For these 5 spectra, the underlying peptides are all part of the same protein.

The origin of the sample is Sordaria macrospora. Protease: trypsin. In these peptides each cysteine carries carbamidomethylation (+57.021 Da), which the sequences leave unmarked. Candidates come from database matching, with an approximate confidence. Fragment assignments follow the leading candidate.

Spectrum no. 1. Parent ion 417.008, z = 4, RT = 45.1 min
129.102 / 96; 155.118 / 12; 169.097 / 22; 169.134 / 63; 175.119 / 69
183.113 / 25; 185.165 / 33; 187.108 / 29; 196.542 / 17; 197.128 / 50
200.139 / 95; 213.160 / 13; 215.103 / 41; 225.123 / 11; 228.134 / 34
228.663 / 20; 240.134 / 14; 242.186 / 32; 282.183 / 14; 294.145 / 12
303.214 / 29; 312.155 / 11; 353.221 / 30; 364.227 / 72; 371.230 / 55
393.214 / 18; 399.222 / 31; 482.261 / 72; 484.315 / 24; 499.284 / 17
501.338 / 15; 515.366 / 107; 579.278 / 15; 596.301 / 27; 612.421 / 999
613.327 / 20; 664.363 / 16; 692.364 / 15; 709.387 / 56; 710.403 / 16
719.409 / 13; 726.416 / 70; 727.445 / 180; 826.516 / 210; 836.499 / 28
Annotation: 175.12 y1 +R, 303.21 y2 +K, 515.37 y4 +VL, 612.42 y5 +P, 727.45 y6 +D, 364.23 y6++, 826.52 y7 +V, 242.19 b2 +LK, 371.23 b3 +E, 484.32 b4 +L, 726.42 b6 +QN, 200.14 y3-NH3++, 353.22 b3-H2O, 709.39 b6-NH3, 169.13 internal-PV-CO, 185.17 internal-IV-CO, 187.11 internal-VD-CO, 197.13 internal-PV, 213.16 internal-IV, 215.10 internal-VD, 228.13 internal-NI, 312.16 internal-VDP
Peptide call: LKELQNIVDPVLKR
Estimated confidence: secure

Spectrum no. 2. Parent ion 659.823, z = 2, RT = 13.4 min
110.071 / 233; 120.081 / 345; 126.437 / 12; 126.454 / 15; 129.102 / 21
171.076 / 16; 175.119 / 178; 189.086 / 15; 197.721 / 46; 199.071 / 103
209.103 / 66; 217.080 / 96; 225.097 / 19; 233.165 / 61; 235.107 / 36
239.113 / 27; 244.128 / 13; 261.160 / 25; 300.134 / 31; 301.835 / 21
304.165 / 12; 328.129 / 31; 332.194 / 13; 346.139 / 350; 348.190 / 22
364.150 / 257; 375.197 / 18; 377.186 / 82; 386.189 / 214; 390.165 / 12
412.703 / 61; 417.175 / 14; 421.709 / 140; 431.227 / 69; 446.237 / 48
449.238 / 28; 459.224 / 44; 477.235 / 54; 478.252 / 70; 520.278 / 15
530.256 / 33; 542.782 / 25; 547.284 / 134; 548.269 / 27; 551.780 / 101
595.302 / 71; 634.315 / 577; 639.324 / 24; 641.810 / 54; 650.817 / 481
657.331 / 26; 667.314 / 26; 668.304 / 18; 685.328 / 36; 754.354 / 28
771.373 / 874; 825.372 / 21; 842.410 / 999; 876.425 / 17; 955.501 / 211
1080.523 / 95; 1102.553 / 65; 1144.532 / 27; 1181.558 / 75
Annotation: 175.12 y1 +R, 304.17 y2 +E, 375.20 y3 +A, 446.24 y4 +A, 547.28 y5 +T, 634.32 y6 +S, 771.37 y7 +H, 386.19 y7++, 842.41 y8 +A, 421.71 y8++, 955.50 y9 +I, 478.25 y9++, 1102.55 y10 +F, 551.78 y10++, 595.30 y11++ +S, 217.08 b2 +ES, 364.15 b3 +F, 477.24 b4 +I, 548.27 b5 +A, 685.33 b6 +H, 1144.53 b11, 377.19 y7-H2O++, 825.37 y8-NH3, 412.70 y8-H2O++, 542.78 y10-H2O++, 199.07 b2-H2O, 346.14 b3-H2O, 459.22 b4-H2O, 530.26 b5-H2O, 667.31 b6-H2O, 754.35 b7-H2O, 189.09 a2, 449.24 a4, 520.28 a5, 657.33 a6, 650.82 precursor-H2O++, 209.10 internal-AH, 225.10 internal-HS, 233.17 internal-FI-CO, 235.11 internal-SF, 244.13 internal-TAA, 261.16 internal-FI, 332.19 internal-FIA, 348.19 internal-SFI, 110.07 imm. H, 120.08 imm. F
Peptide call: ESFIAHSTAAER
Estimated confidence: secure

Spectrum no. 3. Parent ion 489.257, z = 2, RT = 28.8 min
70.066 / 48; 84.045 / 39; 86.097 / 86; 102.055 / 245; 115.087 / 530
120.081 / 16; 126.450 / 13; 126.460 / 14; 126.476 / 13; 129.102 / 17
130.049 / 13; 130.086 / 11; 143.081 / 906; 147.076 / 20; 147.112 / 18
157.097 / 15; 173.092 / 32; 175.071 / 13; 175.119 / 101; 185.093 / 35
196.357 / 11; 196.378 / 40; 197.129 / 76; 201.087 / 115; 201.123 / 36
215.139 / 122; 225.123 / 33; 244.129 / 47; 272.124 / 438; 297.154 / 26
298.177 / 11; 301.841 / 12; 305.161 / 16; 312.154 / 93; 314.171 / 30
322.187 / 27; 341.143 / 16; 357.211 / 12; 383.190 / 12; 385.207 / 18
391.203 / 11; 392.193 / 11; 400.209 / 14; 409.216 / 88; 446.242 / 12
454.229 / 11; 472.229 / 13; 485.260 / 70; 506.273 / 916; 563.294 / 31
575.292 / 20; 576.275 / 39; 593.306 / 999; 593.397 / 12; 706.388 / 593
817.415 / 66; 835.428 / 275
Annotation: 175.12 y1 +R, 322.19 y2 +F, 409.22 y3 +S, 506.27 y4 +P, 593.31 y5 +S, 297.15 y5++, 706.39 y6 +L, 835.43 y7 +E, 143.08 b2 +AA, 272.12 b3 +E, 385.21 b4 +L, 305.16 y2-NH3, 392.19 y3-NH3, 575.29 y5-H2O, 576.28 y5-NH3, 817.42 y7-H2O, 454.23 b5-H2O, 115.09 a2, 244.13 a3, 357.21 a4, 157.10 internal-SP-CO, 173.09 internal-AE-CO, 185.09 internal-SP, 201.09 internal-AE, 201.12 internal-LS, 298.18 internal-LSP, 314.17 internal-AEL, 70.07 imm. P, 84.05 imm. E-H2O, 86.10 imm. L/I, 102.06 imm. E, 120.08 imm. F
Peptide call: AAELSPSFR
Estimated confidence: secure

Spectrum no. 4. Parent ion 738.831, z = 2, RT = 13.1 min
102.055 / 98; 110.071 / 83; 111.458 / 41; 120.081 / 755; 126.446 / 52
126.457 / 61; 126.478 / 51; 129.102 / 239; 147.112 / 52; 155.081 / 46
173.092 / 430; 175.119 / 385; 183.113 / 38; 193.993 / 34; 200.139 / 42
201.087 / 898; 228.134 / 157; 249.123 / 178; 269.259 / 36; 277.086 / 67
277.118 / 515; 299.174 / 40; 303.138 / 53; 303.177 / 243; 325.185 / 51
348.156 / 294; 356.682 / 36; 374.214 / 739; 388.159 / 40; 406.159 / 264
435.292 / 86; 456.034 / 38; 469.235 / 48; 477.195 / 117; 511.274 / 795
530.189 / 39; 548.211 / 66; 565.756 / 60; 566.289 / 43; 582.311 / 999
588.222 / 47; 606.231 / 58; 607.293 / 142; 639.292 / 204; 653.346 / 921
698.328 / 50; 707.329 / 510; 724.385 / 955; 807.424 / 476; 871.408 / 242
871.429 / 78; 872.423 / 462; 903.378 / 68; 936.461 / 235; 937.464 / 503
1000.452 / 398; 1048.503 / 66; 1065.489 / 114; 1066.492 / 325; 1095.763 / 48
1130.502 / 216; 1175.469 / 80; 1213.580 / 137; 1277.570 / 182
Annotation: 175.12 y1 +R, 303.18 y2 +Q, 374.21 y3 +A, 511.27 y4 +H, 582.31 y5 +A, 653.35 y6 +A, 724.39 y7 +A, 871.43 y8 +M(ox), 1000.45 y9 +E, 201.09 b2 +AE, 348.16 b3 +F, 477.20 b4 +E, 606.23 b5 +E, 807.42 y8-CH4SO, 936.46 y9-CH4SO, 588.22 b5-H2O, 173.09 a2, 249.12 internal-EF-CO, 277.09 internal-EM(ox), 277.12 internal-EF, 406.16 internal-EFE, 102.06 imm. E, 110.07 imm. H, 120.08 imm. F
Peptide call: AEFEEM(ox)AAAHAQR
Estimated confidence: secure

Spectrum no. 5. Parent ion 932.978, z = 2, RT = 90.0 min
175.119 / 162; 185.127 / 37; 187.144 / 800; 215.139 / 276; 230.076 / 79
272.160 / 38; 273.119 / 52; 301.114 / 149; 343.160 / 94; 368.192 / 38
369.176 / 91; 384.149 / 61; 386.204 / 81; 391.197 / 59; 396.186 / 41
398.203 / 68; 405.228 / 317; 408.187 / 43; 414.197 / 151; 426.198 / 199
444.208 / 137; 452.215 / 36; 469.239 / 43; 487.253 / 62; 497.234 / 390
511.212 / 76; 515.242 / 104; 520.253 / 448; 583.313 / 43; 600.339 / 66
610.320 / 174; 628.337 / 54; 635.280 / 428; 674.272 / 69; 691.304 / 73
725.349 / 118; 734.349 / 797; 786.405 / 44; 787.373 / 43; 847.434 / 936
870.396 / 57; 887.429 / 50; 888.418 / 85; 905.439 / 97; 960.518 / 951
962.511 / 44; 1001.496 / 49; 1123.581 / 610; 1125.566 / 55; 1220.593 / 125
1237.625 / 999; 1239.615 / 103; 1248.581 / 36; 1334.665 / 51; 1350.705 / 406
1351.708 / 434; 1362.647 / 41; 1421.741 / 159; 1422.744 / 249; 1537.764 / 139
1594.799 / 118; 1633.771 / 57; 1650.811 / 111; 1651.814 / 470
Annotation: 175.12 y1 +R, 405.23 y3 +MV, 520.25 y4 +D, 635.28 y5 +D, 734.35 y6 +V, 847.43 y7 +I, 960.52 y8 +L, 1123.58 y9 +Y, 1237.63 y10 +N, 1350.71 y11 +L, 1421.74 y12 +A, 1650.81 y15 +GGD, 215.14 b2 +TL, 272.16 b3 +G, 444.21 b5 +GD, 515.24 b6 +A, 905.44 b9 +LNY, 1220.59 y10-NH3, 426.20 b5-H2O, 497.23 b6-H2O, 610.32 b7-H2O, 725.35 b8-NH3, 887.43 b9-H2O, 1001.50 b10-NH3, 187.14 a2, 487.25 a6, 185.13 internal-AL, 230.08 internal-GGD, 301.11 internal-GGDA, 343.16 internal-LGGD, 391.20 internal-LNY, 414.20 internal-DALN, 1351.71 y11 iso1, 1422.74 y12 iso1
Peptide call: TLGGDALNYLIVDDMVR
Estimated confidence: secure

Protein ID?
Uncharacterized protein (SMACR_08187, A0A8S8ZLK3).

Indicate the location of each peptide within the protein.
TLGGDALNYLIVDDMVR (288-304), AEFEEMAAAHAQR (369-381), AAELSPSFR (447-455), ESFIAHSTAAER (707-718), LKELQNIVDPVLKR (748-761).

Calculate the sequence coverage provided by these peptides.
Sequence coverage: 65/1004 residues, 6%.